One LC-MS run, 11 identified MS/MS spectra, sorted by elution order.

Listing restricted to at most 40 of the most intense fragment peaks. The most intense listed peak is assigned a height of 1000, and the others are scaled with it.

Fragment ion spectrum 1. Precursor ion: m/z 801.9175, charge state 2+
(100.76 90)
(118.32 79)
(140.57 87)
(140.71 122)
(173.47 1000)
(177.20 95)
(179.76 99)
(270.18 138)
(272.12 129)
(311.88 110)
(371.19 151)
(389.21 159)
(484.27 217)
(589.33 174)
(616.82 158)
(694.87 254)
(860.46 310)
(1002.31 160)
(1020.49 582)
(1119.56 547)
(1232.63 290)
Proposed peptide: VDGVIVC(cam)NSTGTRPK
How sure: fairly confident, 90%
Calculated mass: 1601.8195 Da
Matched intensity: 56%
Marked peaks: [(860.46, "y8"), (1020.49, "y9"), (1119.56, "y10"), (1232.63, "y11"), (616.82, "y11++"), (694.87, "y13++"), (272.12, "b3"), (371.19, "b4"), (484.27, "b5"), (270.18, "int. GVI")]

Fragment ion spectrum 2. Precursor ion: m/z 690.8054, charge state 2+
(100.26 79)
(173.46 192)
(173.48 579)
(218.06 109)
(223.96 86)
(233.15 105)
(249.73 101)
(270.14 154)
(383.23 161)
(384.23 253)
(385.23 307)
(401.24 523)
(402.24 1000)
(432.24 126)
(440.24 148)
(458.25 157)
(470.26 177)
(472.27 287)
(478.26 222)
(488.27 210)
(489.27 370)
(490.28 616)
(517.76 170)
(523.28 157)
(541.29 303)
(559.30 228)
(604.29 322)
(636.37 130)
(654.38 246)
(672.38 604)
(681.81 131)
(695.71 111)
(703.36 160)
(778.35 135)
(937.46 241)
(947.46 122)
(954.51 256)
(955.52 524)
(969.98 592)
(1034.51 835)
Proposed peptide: GC(cam)EPSFVAC(cam)TPR
How sure: fairly confident, 90%
Calculated mass: 1379.5962 Da
Matched intensity: 18%
Marked peaks: [(604.29, "y5"), (703.36, "y6"), (937.46, "y8"), (1034.51, "y9"), (517.76, "y9++"), (218.06, "b2"), (681.81, "prec-H2O++")]

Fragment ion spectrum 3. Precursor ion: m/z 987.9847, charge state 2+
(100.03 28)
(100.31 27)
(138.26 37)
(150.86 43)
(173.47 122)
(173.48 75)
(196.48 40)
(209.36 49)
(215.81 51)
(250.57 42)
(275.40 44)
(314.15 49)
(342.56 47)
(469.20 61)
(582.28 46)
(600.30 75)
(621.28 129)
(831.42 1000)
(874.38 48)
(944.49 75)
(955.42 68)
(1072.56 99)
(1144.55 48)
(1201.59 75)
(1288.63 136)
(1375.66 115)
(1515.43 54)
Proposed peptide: GQTAEISSEQIPISEETR
How sure: fairly confident, 90%
Calculated mass: 1973.9542 Da
Matched intensity: 69%
Marked peaks: [(621.28, "y5"), (831.42, "y7"), (944.49, "y8"), (1072.56, "y9"), (1201.59, "y10"), (1288.63, "y11"), (1375.66, "y12"), (600.30, "b6"), (1144.55, "b11"), (469.20, "b5-H2O"), (582.28, "b6-H2O")]

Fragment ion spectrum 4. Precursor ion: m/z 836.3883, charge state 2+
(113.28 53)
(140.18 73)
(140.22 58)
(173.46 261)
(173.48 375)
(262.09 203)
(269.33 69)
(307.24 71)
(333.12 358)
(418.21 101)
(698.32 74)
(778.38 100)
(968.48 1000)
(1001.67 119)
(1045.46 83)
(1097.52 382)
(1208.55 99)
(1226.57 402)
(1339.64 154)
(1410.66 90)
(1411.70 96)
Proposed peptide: NM(ox)ALEEPEYIQYR
How sure: fairly confident, 90%
Calculated mass: 1670.7610 Da
Matched intensity: 62%
Marked peaks: [(968.48, "y7"), (1097.52, "y8"), (1226.57, "y9"), (1339.64, "y10"), (262.09, "b2"), (333.12, "b3"), (1208.55, "y9-H2O")]

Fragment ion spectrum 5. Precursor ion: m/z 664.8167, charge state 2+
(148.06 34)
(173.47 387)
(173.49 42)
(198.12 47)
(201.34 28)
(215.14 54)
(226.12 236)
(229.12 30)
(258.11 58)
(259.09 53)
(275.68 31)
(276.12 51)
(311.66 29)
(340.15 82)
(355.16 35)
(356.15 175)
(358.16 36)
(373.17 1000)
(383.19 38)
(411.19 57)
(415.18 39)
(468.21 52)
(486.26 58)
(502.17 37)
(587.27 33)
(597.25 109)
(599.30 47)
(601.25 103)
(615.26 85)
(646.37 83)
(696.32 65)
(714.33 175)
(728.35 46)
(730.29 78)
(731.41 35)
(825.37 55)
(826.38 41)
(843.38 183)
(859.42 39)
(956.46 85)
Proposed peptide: EIDAGEVEIPQE
How sure: confident, 99%
Calculated mass: 1327.6143 Da
Matched intensity: 74%
Marked peaks: [(148.06, "y1"), (276.12, "y2"), (373.17, "y3"), (486.26, "y4"), (358.16, "b3"), (615.26, "b6"), (714.33, "b7"), (843.38, "b8"), (956.46, "b9"), (258.11, "y2-H2O"), (259.09, "y2-NH3"), (355.16, "y3-H2O"), (356.15, "y3-NH3"), (826.38, "y7-NH3"), (340.15, "b3-H2O"), (411.19, "b4-H2O"), (468.21, "b5-H2O"), (597.25, "b6-H2O"), (696.32, "b7-H2O"), (825.37, "b8-H2O"), (215.14, "a2"), (587.27, "a6"), (198.12, "int. PQ-CO"), (226.12, "int. PQ"), (229.12, "int. ID"), (415.18, "int. GEVE")]

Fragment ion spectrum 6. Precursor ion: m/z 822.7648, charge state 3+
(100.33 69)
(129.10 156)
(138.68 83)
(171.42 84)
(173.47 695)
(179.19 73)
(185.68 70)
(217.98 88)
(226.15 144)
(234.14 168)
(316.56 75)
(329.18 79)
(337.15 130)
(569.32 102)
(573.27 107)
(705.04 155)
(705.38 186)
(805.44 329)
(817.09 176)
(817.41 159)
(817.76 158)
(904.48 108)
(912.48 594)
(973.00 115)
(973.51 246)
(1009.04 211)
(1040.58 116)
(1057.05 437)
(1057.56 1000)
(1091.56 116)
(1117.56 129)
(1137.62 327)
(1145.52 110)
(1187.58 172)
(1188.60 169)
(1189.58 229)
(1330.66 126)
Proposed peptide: (pyro)-QNKPAGGFSFQLAPKPEAPNAVSK
How sure: fairly confident, 90%
Calculated mass: 2465.2703 Da
Matched intensity: 49%
Marked peaks: [(234.14, "y2"), (912.48, "y9"), (1040.58, "y10"), (1137.62, "y11"), (569.32, "y11++"), (973.00, "y19++"), (1057.05, "y21++"), (705.04, "y21+++"), (1145.52, "b11"), (573.27, "b11++"), (129.10, "y1-H2O"), (337.15, "b3-NH3"), (817.09, "prec-NH3+++"), (1057.56, "y21++ isotope")]

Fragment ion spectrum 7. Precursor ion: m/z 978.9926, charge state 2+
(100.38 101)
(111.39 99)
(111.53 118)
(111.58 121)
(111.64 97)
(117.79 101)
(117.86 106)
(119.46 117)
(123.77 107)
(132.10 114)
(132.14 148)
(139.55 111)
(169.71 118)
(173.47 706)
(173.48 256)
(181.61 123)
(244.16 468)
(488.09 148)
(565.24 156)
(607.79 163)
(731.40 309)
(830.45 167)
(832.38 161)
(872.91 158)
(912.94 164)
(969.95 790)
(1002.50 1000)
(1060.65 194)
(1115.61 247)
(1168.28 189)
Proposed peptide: VLAGEEDQLGDVSTLADPK
How sure: fairly confident, 90%
Calculated mass: 1955.9688 Da
Matched intensity: 34%
Marked peaks: [(244.16, "y2"), (731.40, "y7"), (830.45, "y8"), (1002.50, "y10"), (1115.61, "y11"), (872.91, "y17++")]

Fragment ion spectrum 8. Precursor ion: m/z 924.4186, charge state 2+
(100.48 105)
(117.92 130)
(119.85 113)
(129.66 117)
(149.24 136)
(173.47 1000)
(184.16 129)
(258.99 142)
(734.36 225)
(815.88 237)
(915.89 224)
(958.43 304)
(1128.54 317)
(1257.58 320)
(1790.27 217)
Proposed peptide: GC(cam)YPIEAVTYM(ox)AETAR
How sure: fairly confident, 90%
Calculated mass: 1846.8230 Da
Matched intensity: 38%
Marked peaks: [(958.43, "y8"), (1128.54, "y10"), (1257.58, "y11"), (734.36, "y13++"), (815.88, "y14++")]

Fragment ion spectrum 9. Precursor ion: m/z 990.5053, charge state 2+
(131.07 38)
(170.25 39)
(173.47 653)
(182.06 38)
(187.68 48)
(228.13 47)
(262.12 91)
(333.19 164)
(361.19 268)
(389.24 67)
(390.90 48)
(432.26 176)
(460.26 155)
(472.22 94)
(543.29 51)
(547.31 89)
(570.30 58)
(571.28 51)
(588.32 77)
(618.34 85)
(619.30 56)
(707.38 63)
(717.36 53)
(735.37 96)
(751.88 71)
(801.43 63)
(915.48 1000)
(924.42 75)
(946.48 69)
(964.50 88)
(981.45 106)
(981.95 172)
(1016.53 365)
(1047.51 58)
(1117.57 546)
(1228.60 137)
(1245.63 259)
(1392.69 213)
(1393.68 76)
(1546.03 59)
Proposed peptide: GFGVVQFQTTPEAASAIEK
How sure: confident, 99%
Calculated mass: 1979.0000 Da
Matched intensity: 72%
Marked peaks: [(389.24, "y3"), (547.31, "y5"), (618.34, "y6"), (915.48, "y9"), (1016.53, "y10"), (1117.57, "y11"), (1245.63, "y12"), (1392.69, "y13"), (262.12, "b3"), (361.19, "b4"), (460.26, "b5"), (588.32, "b6"), (735.37, "b7"), (964.50, "b9"), (1228.60, "y12-NH3"), (751.88, "y14-H2O++"), (570.30, "b6-H2O"), (571.28, "b6-NH3"), (717.36, "b7-H2O"), (946.48, "b9-H2O"), (1047.51, "b10-H2O"), (333.19, "a4"), (432.26, "a5"), (228.13, "int. VQ")]

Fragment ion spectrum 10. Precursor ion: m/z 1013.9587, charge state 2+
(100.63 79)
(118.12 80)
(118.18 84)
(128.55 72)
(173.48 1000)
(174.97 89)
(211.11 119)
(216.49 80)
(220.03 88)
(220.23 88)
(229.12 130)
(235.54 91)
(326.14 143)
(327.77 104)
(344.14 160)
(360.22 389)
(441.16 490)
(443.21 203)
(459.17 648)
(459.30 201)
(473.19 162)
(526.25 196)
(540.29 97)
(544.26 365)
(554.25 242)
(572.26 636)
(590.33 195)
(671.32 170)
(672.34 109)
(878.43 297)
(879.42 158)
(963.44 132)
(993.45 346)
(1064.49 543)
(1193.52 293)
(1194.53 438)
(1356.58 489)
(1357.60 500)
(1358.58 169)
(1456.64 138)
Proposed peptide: EVDDIVYEADC(cam)QMVNVK
How sure: confident, 99%
Calculated mass: 2025.9023 Da
Matched intensity: 67%
Marked peaks: [(360.22, "y3"), (459.30, "y4"), (590.33, "y5"), (878.43, "y7"), (993.45, "y8"), (1064.49, "y9"), (1193.52, "y10"), (1356.58, "y11"), (229.12, "b2"), (344.14, "b3"), (459.17, "b4"), (572.26, "b5"), (671.32, "b6"), (963.44, "b8"), (211.11, "b2-H2O"), (326.14, "b3-H2O"), (441.16, "b4-H2O"), (554.25, "b5-H2O"), (544.26, "a5"), (443.21, "int. VDDI"), (1357.60, "y11 isotope")]

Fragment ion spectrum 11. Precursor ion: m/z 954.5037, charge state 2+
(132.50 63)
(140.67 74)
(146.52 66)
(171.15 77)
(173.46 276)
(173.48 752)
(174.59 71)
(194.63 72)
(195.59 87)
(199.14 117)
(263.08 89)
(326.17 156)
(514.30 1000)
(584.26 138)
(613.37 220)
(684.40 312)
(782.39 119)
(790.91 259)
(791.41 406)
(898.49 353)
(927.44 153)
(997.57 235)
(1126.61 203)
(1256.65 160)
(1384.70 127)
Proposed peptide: VVEPVEEEVDVAVPEIR
How sure: confident, 99%
Calculated mass: 1906.9888 Da
Matched intensity: 67%
Marked peaks: [(514.30, "y4"), (613.37, "y5"), (684.40, "y6"), (898.49, "y8"), (997.57, "y9"), (1126.61, "y10"), (1384.70, "y12"), (790.91, "y14++"), (199.14, "b2"), (782.39, "b7"), (171.15, "a2"), (326.17, "int. VEP"), (584.26, "int. PVEEE"), (791.41, "y14++ isotope")]

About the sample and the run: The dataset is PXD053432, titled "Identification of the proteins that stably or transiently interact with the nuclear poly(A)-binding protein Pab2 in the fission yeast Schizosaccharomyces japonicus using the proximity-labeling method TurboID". Organism of origin: Schizosaccharomyces japonicus. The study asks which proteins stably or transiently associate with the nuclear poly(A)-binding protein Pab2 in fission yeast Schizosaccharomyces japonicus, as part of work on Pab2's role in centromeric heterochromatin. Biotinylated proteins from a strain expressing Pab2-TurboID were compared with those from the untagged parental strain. Sample details: material: vegetative cells; genotype: Pab2-TurboID fusion; treatment: bait: Pab2-TurboID proximity labeling; extract: streptavidin enrichment of biotinylated proteins. The digestion used trypsin. Run on Orbitrap Fusion, fragmented with HCD.